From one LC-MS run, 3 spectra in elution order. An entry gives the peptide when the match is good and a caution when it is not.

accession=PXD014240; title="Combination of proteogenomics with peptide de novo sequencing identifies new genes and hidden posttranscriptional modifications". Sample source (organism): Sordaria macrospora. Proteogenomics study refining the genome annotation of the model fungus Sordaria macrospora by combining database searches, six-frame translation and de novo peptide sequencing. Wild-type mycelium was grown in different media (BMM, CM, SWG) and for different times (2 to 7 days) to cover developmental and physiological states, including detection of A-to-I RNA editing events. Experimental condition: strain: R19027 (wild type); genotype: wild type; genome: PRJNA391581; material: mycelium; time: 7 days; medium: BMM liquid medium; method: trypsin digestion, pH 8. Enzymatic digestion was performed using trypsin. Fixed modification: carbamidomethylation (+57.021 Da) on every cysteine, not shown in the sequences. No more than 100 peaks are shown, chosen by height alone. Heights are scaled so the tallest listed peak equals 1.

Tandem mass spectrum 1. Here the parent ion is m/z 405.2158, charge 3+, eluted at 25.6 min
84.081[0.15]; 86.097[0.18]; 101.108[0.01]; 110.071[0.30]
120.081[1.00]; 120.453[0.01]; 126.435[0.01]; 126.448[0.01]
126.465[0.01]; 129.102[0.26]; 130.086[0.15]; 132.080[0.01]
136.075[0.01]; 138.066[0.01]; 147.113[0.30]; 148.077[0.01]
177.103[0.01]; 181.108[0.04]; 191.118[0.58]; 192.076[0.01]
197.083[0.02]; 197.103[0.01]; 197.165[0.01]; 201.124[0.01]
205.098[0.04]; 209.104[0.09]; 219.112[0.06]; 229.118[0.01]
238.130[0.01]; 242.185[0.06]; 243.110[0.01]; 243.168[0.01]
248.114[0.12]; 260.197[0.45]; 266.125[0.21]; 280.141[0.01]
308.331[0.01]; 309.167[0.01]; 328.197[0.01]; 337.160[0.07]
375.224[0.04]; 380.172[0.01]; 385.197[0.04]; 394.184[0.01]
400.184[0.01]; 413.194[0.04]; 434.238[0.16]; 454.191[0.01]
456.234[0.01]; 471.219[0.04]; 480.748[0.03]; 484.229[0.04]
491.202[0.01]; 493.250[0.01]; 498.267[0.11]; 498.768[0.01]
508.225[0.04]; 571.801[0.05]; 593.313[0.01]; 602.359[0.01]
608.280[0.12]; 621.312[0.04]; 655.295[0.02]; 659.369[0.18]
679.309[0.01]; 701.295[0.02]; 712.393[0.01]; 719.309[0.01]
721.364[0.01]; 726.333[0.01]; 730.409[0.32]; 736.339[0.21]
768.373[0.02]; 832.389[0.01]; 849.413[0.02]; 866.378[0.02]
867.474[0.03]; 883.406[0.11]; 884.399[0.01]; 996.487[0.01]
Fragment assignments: no ion series assigned
Proposed sequence: unassigned
Neutral mass: 1212.626 Da

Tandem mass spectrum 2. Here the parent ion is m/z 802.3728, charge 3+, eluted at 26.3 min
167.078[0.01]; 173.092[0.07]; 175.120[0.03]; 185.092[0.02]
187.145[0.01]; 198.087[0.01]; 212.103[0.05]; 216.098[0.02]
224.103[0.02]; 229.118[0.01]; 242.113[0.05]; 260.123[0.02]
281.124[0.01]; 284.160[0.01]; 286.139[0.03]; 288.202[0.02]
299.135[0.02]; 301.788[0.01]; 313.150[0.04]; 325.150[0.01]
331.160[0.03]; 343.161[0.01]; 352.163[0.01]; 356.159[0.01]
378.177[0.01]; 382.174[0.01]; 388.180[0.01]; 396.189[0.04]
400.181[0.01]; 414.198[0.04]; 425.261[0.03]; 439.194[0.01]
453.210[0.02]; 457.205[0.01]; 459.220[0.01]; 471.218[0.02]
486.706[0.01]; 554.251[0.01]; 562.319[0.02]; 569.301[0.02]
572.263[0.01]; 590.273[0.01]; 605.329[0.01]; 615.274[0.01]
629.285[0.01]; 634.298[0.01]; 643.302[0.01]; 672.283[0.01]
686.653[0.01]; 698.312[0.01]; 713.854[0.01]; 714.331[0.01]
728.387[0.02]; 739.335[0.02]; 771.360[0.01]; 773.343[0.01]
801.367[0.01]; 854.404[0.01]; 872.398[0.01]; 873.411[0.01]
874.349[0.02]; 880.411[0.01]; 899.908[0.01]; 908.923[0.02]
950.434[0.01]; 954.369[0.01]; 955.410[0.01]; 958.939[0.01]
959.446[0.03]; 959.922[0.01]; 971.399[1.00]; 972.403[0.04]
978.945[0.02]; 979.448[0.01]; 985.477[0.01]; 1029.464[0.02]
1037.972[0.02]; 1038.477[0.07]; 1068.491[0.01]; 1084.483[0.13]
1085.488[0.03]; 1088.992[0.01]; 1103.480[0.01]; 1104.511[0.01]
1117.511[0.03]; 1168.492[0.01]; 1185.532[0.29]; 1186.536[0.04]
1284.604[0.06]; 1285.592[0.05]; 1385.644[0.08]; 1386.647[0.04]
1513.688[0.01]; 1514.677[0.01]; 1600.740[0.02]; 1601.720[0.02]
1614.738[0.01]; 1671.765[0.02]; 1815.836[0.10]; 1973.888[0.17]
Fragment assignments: [(698.312, "y6"), (854.404, "b14 2+"), (955.410, "y8"), (1084.483, "y9"), (1085.488, "y9 M+1"), (1168.492, "y10-NH3"), (1185.532, "y10"), (1186.536, "y10 M+1")]
Proposed sequence: FVQRLQEDGFTEEQSVAM(+15.99)M(+15.99)K (less likely); alternatively YHSNSGNNLSLPPM(+15.99)DPYGPATR with an M+1 precursor (less likely)
Neutral mass: 2404.097 Da

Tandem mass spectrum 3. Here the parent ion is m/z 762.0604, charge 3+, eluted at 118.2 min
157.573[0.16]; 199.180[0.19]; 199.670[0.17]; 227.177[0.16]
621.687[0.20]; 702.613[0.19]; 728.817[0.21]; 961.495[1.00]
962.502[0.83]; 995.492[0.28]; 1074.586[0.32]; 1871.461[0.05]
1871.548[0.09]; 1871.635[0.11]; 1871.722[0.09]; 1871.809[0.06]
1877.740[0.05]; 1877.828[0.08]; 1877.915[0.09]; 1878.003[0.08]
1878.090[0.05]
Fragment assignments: no ion series assigned
Proposed sequence: unknown
Neutral mass: 2283.159 Da